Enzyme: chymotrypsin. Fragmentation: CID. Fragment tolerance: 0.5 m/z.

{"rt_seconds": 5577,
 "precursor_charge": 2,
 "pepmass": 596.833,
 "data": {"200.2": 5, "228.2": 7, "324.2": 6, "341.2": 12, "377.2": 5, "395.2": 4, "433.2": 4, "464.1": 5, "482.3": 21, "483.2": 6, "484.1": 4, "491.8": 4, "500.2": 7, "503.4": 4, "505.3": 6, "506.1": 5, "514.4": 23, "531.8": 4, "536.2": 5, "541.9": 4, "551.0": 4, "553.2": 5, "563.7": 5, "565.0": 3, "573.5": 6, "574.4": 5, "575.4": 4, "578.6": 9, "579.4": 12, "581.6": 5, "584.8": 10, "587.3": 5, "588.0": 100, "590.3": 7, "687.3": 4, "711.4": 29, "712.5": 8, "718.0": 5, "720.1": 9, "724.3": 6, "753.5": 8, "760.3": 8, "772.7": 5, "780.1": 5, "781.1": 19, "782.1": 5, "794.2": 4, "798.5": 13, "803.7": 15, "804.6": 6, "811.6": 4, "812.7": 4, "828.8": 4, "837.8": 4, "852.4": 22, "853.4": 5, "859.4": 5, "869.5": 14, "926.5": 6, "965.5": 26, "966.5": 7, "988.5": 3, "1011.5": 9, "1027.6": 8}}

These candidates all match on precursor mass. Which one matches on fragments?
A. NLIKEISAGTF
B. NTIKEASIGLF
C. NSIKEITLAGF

A, namely NLIKEISAGTF. Matches among the b and y ions: 15 for A, 4 for B and 2 for C.

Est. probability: 99%
Fragment annotation: 200.2 a_2 | 228.2 b_2 | 341.2 b_3 | 377.2 y_4-H2O | 395.2 y_4 | 482.3 y_5 | 514.4 b_10++ | 588.0 precursor-H2O++ | 711.4 b_6 | 712.5 b_6 13C | 724.3 y_7 | 798.5 b_7 | 852.4 y_8 | 853.4 y_8 13C | 869.5 b_8 | 926.5 b_9 | 965.5 y_9 | 966.5 y_9 13C | 1027.6 b_10